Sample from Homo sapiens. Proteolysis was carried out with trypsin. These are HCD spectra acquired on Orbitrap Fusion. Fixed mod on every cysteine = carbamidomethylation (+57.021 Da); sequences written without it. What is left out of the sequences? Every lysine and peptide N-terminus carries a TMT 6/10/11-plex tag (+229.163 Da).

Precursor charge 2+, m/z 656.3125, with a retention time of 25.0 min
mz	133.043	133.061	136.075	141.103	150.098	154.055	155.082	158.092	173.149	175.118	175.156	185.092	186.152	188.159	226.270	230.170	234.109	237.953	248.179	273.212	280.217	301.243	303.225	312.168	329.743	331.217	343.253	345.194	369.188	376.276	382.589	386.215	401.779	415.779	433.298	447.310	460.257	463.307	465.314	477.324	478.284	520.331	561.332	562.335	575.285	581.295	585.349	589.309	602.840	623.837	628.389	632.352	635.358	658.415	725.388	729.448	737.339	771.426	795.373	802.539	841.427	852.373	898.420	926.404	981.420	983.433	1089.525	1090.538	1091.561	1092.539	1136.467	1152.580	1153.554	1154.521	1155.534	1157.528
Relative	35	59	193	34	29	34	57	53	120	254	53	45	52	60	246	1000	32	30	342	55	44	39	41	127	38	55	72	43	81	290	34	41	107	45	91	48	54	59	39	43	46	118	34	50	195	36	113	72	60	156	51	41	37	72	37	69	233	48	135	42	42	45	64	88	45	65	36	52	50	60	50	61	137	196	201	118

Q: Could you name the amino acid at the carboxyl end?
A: Arginine, symbol R.

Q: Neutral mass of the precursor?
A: From (m/z − 1.00728) × 2 we get 1310.610 Da.

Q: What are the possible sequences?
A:
#1 TEDYGMGPGR (confident, 99%)

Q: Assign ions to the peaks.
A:
175.118  y1+
386.215  y4+
737.339  y7+
852.373  y8+
981.420  y9+
331.217  b1+
460.257  b2+
575.285  b3+
795.373  b5+
926.404  b6+
983.433  b7+
158.092  y1-NH3+
312.168  y3-NH3+
369.188  y4-NH3+
303.225  a1+
898.420  a6+
136.075  Imm-Y
230.170  whole tag

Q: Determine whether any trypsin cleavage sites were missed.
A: Zero missed sites.

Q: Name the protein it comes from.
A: Mediator of RNA polymerase II transcription subunit 12 (MED12, Q93074), residues 1799 to 1808.

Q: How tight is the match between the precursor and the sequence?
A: The expected m/z is 656.3137, making the error -1.8 ppm.